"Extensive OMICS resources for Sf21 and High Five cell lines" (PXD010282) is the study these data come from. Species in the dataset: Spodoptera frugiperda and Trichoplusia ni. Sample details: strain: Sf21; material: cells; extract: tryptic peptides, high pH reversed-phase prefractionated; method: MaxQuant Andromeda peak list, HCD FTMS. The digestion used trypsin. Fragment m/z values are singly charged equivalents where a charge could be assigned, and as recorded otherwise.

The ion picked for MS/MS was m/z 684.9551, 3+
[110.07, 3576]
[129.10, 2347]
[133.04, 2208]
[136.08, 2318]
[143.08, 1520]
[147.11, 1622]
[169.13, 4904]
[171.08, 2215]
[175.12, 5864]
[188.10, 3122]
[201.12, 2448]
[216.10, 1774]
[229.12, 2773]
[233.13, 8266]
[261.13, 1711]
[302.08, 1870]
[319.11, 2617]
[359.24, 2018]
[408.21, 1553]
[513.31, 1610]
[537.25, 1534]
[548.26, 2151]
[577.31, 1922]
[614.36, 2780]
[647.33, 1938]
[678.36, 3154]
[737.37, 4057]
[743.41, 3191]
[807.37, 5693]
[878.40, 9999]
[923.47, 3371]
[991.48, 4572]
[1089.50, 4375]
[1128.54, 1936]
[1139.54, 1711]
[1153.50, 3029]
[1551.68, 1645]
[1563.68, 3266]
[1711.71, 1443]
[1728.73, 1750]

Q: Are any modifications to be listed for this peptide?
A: Yes, as follows: oxidation on M1, carbamidomethylation on C3, oxidation on M5, carbamidomethylation on C11 and carbamidomethylation on C14.

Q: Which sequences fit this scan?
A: M[+15.9949]LC[+57.0215]QM[+15.9949]DNHLAC[+57.0215]VNC[+57.0215]VR
Estimated confidence: 99%

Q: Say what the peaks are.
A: y1 (175.12), y4 (548.26), y5 (647.33), y7 (878.40), y8 (991.48), y9 (1128.54), b2 (261.13), y14-64 (1728.73), a2 (233.13), immonium H (110.07), immonium C(cam) (133.04)